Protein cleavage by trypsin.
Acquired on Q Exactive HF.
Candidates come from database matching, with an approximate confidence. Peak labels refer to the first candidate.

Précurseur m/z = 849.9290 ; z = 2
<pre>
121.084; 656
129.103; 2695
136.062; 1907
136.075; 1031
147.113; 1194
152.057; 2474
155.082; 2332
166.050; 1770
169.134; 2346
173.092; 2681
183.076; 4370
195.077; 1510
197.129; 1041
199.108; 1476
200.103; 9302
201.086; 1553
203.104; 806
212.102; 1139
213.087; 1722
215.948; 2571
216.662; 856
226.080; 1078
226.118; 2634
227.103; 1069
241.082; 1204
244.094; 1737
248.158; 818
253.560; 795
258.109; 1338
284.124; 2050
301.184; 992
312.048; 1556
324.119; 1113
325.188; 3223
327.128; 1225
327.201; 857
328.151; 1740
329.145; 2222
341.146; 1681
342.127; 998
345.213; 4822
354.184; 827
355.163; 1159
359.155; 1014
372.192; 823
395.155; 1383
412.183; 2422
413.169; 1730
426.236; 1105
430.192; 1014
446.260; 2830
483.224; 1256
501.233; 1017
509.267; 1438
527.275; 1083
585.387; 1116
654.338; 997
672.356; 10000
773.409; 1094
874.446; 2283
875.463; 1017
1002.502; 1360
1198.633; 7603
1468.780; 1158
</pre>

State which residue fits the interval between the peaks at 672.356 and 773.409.
The separation is 101.053, consistent with threonine (T) at residue mass 101.048.

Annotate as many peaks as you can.
129.103 y1-H2O
147.113 y1
155.082 internal-TA-H2O
169.134 internal-PV-CO
173.092 internal-TA
183.076 b2-NH3
197.129 internal-PV
199.108 internal-TP
200.103 b2
203.104 internal-TT
227.103 internal-PE
248.158 y2
258.109 internal-QE
325.188 internal-PVQ
327.201 y3-H2O
328.151 internal-TPE
329.145 b3
341.146 internal-QET-H2O
345.213 y3
359.155 internal-QET
412.183 b4-H2O
413.169 b4-NH3
426.236 internal-PVQT
430.192 b4
446.260 y4
483.224 b5-H2O
501.233 b5
654.338 y6-H2O
672.356 y6
773.409 y7
874.446 y8
1002.502 y9
1198.633 y11

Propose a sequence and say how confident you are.
* AQETAPVQTTPETPTK, near certain